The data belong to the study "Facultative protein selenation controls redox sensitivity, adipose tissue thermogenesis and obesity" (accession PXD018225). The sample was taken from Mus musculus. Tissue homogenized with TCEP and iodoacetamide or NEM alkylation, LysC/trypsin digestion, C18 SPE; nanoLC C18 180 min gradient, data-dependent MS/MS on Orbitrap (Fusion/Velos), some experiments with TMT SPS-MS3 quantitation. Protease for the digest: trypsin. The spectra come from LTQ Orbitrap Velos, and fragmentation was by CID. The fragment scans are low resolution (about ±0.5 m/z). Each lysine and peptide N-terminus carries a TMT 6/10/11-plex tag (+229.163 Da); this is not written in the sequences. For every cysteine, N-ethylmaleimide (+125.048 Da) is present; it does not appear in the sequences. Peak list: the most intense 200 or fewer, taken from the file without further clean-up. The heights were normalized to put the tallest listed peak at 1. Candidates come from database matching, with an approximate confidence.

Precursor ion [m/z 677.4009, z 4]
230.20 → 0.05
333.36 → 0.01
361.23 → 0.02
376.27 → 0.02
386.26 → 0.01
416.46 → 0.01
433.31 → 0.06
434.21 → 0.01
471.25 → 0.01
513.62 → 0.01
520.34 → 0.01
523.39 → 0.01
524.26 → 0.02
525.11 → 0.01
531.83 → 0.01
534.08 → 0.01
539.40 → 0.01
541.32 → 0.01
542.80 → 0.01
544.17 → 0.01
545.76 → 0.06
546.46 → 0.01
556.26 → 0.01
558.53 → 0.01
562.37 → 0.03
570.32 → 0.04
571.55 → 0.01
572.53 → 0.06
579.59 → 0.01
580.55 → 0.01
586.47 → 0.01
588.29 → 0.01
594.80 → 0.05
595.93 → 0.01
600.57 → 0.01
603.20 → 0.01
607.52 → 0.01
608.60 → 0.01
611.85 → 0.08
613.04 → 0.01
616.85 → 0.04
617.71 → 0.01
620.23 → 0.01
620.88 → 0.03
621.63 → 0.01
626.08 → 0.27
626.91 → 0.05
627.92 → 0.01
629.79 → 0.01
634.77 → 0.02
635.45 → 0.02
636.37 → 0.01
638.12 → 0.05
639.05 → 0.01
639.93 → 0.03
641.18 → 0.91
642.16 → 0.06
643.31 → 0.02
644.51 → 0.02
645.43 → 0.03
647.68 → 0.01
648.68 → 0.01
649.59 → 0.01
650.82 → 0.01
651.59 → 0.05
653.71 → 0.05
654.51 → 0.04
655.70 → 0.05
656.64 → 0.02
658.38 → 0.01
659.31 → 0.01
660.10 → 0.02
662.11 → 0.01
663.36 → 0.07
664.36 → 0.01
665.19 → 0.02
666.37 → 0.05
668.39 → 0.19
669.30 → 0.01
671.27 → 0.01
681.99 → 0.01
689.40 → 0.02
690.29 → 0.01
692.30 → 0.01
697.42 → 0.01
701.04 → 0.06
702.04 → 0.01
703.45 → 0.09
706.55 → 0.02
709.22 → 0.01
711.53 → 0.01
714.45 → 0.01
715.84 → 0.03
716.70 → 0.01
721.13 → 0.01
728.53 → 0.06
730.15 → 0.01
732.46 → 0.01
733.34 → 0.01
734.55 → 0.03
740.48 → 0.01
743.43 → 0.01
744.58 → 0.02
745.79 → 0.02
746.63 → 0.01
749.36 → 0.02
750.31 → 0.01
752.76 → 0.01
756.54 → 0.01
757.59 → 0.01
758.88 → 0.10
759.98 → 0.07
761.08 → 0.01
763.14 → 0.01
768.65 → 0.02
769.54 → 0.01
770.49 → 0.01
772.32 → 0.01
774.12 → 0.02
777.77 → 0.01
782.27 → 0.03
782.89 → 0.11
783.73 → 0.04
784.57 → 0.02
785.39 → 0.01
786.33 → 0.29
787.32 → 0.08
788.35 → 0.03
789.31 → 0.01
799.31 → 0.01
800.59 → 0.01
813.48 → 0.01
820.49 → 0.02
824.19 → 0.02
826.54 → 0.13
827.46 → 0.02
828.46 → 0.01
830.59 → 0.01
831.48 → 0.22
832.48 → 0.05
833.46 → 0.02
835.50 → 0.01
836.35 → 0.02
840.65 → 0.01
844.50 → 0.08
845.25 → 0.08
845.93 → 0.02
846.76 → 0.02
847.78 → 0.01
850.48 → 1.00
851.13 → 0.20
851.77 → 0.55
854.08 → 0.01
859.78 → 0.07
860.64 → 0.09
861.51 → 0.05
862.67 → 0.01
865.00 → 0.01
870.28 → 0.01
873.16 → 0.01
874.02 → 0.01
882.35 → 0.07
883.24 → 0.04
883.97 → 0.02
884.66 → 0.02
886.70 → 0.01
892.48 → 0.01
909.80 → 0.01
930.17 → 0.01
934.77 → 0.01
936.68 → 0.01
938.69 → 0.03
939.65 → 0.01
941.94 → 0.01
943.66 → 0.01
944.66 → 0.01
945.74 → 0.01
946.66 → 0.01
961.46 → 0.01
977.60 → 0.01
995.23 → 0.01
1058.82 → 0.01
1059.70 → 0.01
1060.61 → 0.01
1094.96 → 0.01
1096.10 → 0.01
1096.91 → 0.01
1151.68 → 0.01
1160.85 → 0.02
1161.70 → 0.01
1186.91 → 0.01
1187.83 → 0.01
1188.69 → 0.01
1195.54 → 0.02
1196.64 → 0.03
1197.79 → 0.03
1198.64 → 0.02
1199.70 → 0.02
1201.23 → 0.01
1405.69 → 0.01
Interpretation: MYFDKYVLKPATEGK
Estimated probability: 0.99
Chemical formula: C116[13C]16H208N22[15N]4O31S
Error: +4.0 ppm
Source protein: ATPase family AAA domain-containing protein 3A (Atad3a, Q925I1)
Residues: 486-500
Organism: Mus musculus
Observed mass: 2705.574 Da
Stretches of unproven order: M1-Y2, F3-D4, K5-Y6
Marked peaks:
376.27: y1
433.31: y2
562.37: y3
663.36: y4
734.55: y5
831.48: y6
594.80: y7++
651.59: y8++
701.04: y9++
641.18: y11+++
524.26: b2
786.33: b4
703.45: b7++
938.69: b9++
626.08: b9+++
758.88: b13+++
782.89: y10++ or y14+++
434.21: y2 isotope
525.11: b2 isotope
664.36: y4 isotope
787.32: b4 isotope
832.48: y6 isotope